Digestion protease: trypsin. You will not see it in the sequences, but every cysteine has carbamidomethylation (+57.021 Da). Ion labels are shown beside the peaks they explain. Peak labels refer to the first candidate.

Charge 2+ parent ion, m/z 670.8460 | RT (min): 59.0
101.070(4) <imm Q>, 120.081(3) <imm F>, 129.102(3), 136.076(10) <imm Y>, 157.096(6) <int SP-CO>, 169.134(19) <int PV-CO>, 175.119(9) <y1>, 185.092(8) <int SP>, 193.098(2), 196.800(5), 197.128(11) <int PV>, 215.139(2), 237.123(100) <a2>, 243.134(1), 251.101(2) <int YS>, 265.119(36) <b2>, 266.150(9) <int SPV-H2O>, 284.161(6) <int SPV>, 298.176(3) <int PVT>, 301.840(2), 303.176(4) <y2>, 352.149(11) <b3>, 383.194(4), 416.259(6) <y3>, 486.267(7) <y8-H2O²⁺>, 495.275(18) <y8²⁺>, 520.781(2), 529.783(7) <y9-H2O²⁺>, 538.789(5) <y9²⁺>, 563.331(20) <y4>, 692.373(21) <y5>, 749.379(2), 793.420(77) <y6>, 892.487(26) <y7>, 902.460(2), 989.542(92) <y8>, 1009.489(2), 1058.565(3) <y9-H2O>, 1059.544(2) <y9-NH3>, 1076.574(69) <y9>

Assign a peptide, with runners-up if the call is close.
TYSPVTEFLQR
Certainty: almost certain

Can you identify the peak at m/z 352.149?
m/z 352.149 represents b3, namely the first 3 residues (TYS), charge 1+.

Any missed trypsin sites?
No site was missed.

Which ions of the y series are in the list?
y1, y2, y3, y4, y5, y6, y7, y8 and y9.

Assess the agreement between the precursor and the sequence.
That is an error of +0.2 ppm, since the calculated m/z is 670.8459.